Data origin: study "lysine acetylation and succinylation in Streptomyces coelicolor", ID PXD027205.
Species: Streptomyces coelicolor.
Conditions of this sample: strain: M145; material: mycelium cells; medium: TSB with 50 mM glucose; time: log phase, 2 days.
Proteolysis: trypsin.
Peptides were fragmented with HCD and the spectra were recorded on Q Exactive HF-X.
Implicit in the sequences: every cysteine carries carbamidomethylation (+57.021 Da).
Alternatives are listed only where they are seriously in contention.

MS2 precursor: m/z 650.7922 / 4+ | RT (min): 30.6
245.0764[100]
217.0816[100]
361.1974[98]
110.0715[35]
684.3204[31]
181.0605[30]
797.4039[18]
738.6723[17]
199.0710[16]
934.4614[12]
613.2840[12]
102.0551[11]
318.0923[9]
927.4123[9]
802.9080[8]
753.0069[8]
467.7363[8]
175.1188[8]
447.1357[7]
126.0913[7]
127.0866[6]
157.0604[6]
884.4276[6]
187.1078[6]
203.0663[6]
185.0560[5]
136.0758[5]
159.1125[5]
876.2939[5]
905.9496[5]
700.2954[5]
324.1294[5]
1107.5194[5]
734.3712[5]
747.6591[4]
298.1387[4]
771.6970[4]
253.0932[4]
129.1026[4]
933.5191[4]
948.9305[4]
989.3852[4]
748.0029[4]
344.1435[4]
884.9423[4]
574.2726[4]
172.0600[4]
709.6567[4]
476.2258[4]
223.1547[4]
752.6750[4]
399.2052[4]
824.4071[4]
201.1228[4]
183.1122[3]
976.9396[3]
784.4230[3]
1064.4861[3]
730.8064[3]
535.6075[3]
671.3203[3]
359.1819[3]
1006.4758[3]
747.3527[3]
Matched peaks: no ion series assigned
Leading candidate: unidentified
Observed mass: 2599.140 Da